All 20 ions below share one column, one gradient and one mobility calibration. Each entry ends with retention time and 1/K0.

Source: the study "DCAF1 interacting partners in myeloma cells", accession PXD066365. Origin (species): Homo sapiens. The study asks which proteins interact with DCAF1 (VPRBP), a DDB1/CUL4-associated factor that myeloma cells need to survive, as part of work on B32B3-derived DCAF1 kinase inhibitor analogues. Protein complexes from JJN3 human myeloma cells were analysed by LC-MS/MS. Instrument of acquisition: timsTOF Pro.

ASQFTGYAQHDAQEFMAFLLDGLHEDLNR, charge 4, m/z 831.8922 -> 1/K0 1.017, RT 115.0 min
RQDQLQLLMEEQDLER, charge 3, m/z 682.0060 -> 1/K0 0.832, RT 83.9 min
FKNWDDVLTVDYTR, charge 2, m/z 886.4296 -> 1/K0 1.078, RT 88.2 min
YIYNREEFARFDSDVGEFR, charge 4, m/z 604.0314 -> 1/K0 0.848, RT 84.4 min
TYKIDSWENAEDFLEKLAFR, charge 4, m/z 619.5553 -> 1/K0 0.872, RT 109.0 min
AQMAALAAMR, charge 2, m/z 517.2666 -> 1/K0 0.841, RT 57.6 min
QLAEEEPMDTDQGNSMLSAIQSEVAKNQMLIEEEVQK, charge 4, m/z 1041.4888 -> 1/K0 1.145, RT 110.6 min
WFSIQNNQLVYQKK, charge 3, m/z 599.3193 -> 1/K0 0.839, RT 77.1 min
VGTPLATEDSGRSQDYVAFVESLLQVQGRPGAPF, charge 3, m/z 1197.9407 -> 1/K0 1.122, RT 113.7 min
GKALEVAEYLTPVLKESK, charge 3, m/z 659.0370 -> 1/K0 0.920, RT 84.4 min
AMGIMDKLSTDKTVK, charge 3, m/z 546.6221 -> 1/K0 0.825, RT 54.9 min
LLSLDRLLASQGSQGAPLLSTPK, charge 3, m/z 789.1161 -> 1/K0 0.953, RT 99.1 min
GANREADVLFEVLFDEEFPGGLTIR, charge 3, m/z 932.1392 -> 1/K0 0.994, RT 115.1 min
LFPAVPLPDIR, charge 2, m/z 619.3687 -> 1/K0 0.913, RT 98.1 min
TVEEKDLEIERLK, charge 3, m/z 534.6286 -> 1/K0 0.804, RT 52.8 min
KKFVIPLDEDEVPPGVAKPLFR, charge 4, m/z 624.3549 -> 1/K0 0.933, RT 88.6 min
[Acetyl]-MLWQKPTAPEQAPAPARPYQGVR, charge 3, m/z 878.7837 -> 1/K0 0.972, RT 79.1 min
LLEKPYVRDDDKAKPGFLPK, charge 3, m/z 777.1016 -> 1/K0 0.991, RT 55.2 min
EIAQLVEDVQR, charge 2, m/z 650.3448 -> 1/K0 0.914, RT 72.1 min
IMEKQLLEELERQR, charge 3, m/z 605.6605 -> 1/K0 0.854, RT 76.3 min